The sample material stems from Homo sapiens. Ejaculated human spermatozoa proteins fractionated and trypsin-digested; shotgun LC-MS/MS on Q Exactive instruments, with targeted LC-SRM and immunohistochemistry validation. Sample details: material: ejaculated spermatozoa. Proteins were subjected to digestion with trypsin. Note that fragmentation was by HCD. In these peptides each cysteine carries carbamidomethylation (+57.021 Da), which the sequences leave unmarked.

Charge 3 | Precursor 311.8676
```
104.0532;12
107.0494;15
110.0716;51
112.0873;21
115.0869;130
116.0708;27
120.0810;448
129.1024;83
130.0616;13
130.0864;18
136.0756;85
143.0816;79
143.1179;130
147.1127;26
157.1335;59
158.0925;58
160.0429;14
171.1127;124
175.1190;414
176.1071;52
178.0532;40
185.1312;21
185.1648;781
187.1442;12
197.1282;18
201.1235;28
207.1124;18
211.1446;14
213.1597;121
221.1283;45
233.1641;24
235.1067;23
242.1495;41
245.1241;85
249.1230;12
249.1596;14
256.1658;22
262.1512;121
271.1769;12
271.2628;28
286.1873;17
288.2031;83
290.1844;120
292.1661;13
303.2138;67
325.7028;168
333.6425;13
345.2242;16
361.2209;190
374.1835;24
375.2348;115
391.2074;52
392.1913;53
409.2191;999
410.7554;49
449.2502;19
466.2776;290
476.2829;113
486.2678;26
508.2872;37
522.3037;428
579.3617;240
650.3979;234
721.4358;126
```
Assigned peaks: 175.1190 -> y1, 303.2138 -> y2, 466.2776 -> y3, 579.3617 -> y4, 290.1844 -> y4²⁺, 650.3979 -> y5, 325.7028 -> y5²⁺, 721.4358 -> y6, 361.2209 -> y6²⁺, 410.7554 -> y7²⁺, 213.1597 -> b2, 158.0925 -> y1-NH3, 286.1873 -> y2-NH3, 449.2502 -> y3-NH3, 185.1648 -> a2, 115.0869 -> int(AA-CO), 143.0816 -> int(AA), 143.1179 -> int(VA-CO), 171.1127 -> int(VA), 242.1495 -> int(VAA), 256.1658 -> int(AAL), 292.1661 -> int(YK), 476.2829 -> int(ALYK), 112.0873 -> imm. R-NH3, 136.0756 -> imm. Y
Possible identities:
1) LVAALYKR: near certain
Mods: none; Intensity explained: 53%; Cleavages seen: 7 of 7; Species: Homo sapiens; Neutral mass: 932.581 Da; Order not shown by the fragments: none